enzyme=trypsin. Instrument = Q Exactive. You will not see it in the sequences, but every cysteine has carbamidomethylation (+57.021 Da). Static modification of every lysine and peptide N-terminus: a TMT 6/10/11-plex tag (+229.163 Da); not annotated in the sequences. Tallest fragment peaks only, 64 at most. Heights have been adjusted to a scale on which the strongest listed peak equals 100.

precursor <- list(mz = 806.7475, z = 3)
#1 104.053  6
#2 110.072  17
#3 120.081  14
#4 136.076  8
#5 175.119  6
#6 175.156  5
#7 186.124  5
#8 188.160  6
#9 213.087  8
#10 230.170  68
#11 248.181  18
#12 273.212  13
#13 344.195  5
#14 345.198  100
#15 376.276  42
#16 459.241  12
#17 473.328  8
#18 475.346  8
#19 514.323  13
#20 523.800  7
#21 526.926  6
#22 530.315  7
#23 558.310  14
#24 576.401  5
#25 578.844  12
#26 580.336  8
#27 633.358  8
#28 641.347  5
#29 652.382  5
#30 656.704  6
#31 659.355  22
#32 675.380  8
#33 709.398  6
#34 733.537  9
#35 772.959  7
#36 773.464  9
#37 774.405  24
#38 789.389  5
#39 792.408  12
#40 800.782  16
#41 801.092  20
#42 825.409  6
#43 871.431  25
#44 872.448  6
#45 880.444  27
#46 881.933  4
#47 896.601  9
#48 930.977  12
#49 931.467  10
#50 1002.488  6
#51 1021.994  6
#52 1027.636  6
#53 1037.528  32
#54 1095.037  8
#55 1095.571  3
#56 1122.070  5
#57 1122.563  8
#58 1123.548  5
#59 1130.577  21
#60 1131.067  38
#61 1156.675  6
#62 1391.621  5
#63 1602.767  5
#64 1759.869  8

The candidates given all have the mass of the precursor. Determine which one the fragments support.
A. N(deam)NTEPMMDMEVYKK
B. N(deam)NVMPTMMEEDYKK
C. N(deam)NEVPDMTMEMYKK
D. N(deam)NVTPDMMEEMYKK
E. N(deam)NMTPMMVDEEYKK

D, namely N(deam)NVTPDMMEEMYKK. b and y ions matched to peaks: 7 for A, 9 for B, 12 for C, 20 for D and 7 for E.

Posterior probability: 99%
Ions assigned: b1 345.20 | tag ion 230.17 | y1 376.28 | y13++ 1037.53 | y10++ 880.44 | b6 871.43 | y8++ 774.41 | b4 659.36 | b3 558.31 | y4++ 514.32 | y5++ 578.84 | b2 459.24 | y11++ 930.98 | y3 896.60 | y2 733.54 | int(PD) 213.09 | Y immonium 136.08 | y10 1759.87 | a3 530.32 | M immonium 104.05 | b7 1002.49 | b13++ 1021.99 | y5 1156.68 | y4 1027.64 | b10 1391.62 | b4-H2O 641.35